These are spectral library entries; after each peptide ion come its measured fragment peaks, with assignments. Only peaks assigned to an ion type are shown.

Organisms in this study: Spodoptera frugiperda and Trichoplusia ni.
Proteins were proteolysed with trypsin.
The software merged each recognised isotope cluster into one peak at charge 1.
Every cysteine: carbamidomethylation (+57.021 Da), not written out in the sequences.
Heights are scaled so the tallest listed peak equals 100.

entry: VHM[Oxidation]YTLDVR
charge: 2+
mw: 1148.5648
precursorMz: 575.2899
productMz: [110.072, 158.093, 175.119, 209.140, 237.135, 257.161, 274.187, 283.111, 285.101, 311.106, 320.172, 366.158, 384.169, 389.215, 412.156, 502.298, 603.346, 766.409, 812.392, 849.446, 913.444, 986.506, 1050.505]
rel: [31, 3, 15, 13, 45, 5, 100, 2, 5, 2, 10, 2, 8, 2, 1, 2, 5, 19, 2, 46, 10, 13, 7]
label: ["H immonium", "y1-NH3", "y1", "a2", "b2", "y2-NH3", "y2", "internal M[Oxidation]Y-CO", "internal HM[Oxidation]", "internal M[Oxidation]Y", "b3-CH4SO", "b3-H2O", "b3", "y3", "internal M[Oxidation]YT", "y4", "y5", "y6", "b7-CH4SO", "y7-CH4SO", "y7", "y8-CH4SO", "y8"]
How sure: almost certain, 99%

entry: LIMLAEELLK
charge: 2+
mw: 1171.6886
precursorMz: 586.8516
productMz: [129.102, 130.086, 147.113, 199.181, 227.175, 260.197, 314.171, 330.129, 358.212, 443.212, 702.401, 815.488, 946.529]
rel: [16, 10, 18, 100, 46, 10, 22, 12, 8, 16, 22, 13, 21]
label: ["y1-H2O", "y1-NH3", "y1", "a2", "b2", "y2", "internal LAE", "internal AEE", "b3", "internal LAEE", "y6", "y7", "y8"]
How sure: almost certain, 99%

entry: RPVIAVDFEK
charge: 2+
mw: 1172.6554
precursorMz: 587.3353
productMz: [120.081, 129.102, 130.086, 147.113, 249.124, 258.145, 276.155, 277.119, 423.224, 466.313, 537.352, 538.252, 608.424, 636.419, 734.421, 751.445, 898.514, 999.562, 1017.560, 1027.556, 1173.665]
rel: [46, 58, 32, 39, 4, 21, 10, 4, 15, 6, 15, 4, 7, 11, 12, 100, 18, 22, 4, 21, 40]
label: ["F immonium", "y1-H2O", "y1-NH3", "y1", "internal FE-CO", "y2-H2O", "y2", "internal FE", "y3", "b4", "b5", "y4", "a6", "b6", "b7-NH3", "b7", "b8", "a9", "y9", "b9", "precursor"]
How sure: almost certain, 99%

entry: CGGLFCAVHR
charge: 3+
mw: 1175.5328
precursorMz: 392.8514
productMz: [110.072, 120.081, 133.043, 156.593, 175.119, 218.059, 228.134, 275.080, 280.111, 295.150, 308.106, 312.178, 360.169, 388.165, 411.246, 482.283, 642.314, 789.381]
rel: [19, 100, 49, 7, 49, 8, 9, 38, 13, 11, 9, 35, 15, 16, 31, 53, 65, 36]
label: ["H immonium", "F immonium", "a1", "y2(2+)", "y1", "b2", "internal GGL", "b3", "internal FC-CO", "y2-NH3", "internal FC", "y2", "a4", "b4", "y3", "y4", "y5", "y6"]
How sure: almost certain, 99%